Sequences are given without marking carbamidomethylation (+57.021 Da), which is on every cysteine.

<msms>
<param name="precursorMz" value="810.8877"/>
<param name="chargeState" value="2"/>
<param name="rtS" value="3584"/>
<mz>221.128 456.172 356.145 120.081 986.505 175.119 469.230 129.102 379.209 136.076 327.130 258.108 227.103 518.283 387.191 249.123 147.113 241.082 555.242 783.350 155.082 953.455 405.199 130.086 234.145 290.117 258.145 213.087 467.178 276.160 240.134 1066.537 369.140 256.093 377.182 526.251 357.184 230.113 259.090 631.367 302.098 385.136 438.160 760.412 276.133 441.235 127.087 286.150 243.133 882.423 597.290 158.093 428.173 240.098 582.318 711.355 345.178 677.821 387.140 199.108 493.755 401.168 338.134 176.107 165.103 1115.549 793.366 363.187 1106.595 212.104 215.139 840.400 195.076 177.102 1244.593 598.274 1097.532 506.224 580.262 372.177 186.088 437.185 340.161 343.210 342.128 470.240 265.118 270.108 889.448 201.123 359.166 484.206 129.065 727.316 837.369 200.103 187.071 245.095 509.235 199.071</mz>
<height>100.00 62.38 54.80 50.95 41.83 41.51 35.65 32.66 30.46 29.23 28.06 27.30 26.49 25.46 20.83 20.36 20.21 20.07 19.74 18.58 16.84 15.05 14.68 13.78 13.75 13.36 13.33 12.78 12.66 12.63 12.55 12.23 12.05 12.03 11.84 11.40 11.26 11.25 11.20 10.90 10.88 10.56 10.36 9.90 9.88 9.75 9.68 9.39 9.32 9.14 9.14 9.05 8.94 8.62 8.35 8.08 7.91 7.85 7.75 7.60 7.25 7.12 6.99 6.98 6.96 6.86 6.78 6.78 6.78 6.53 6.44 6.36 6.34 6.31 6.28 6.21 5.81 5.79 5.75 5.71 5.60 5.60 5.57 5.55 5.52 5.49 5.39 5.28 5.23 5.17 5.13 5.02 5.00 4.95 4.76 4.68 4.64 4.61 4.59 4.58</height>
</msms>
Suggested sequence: TFQEEPEEIIEEK
Chance of being right: 0.99
Competing matches: none
Monoisotopic mass: 1619.7566 Da
Bond coverage: 11 of 12
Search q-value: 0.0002
From protein: Flagellar assembly protein FliH (TDE_1217, Q73ND8)
Location: 26-38
Protein's organism: Treponema denticola
Precursor neutral mass: 1619.761 Da
Stretches of unproven order: T1-F2
Marked peaks:
120.081	immonium F
129.102	y1-H2O
130.086	y1-NH3
147.113	y1
221.128	a2
249.123	b2
258.145	y2-H2O
276.160	y2
338.134	internal-EEP-H2O
356.145	internal-EEP
372.177	internal-EEI
377.182	b3
387.191	y3-H2O
405.199	y3
469.230	internal-PEEI
484.206	internal-QEEP
493.755	y8++
506.224	b4
518.283	y4
582.318	internal-PEEII
631.367	y5
677.821	y11-H2O++
711.355	internal-PEEIIE
760.412	y6
889.448	y7
986.505	y8
1097.532	y9-H2O
1115.549	y9
1244.593	y10

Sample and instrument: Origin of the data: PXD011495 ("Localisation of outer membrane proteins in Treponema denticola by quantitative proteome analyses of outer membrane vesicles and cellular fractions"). Sample from Treponema denticola ATCC 35405. Experimental condition: strain: ATCC 35405. Enzyme: trypsin. The mass spectrometer was Q Exactive.